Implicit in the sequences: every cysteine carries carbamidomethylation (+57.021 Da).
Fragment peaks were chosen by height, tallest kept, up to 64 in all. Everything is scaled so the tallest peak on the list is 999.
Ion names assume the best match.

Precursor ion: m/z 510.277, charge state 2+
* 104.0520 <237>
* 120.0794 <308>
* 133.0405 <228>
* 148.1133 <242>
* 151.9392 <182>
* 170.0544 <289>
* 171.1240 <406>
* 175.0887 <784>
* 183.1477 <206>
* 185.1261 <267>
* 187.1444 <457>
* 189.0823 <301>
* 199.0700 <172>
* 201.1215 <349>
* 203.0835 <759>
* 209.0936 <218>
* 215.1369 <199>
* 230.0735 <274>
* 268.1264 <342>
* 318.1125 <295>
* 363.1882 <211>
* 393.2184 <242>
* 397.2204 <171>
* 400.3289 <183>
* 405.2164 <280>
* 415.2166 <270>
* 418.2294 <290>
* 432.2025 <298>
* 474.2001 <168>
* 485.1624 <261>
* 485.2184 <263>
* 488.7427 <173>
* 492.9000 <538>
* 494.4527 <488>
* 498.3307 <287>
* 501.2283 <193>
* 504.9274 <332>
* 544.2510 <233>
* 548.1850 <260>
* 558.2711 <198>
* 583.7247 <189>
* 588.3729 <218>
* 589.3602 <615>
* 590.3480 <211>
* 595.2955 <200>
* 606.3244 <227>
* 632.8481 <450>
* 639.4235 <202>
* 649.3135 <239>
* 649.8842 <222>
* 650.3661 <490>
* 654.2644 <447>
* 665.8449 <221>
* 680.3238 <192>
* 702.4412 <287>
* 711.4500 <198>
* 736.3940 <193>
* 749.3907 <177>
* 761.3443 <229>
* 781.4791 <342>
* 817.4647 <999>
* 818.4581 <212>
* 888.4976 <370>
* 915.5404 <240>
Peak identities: 589.3602 is y5 | 702.4412 is y6 | 817.4647 is y7 | 888.4976 is y8 | 203.0835 is b2 | 318.1125 is b3 | 175.0887 is a2 | 104.0520 is imm. M
First choice: MADLSELLK
Estimated probability: 99%
Explained intensity: 23%
Cleavages seen: 4 of 8
Protein match: Heme oxygenase 2 (HMOX2, P30519)
Position in protein: 30-38
Organism: Homo sapiens
Residues whose order the peaks leave open: S5-K9

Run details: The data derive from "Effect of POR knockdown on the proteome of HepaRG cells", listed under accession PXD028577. Organism(s): Homo sapiens. Recorded for this sample: strain: HepaRG; material: differentiated HepaRG cells. The enzyme used for digestion was trypsin. Run on 6550 iFunnel Q-TOF LC/MS.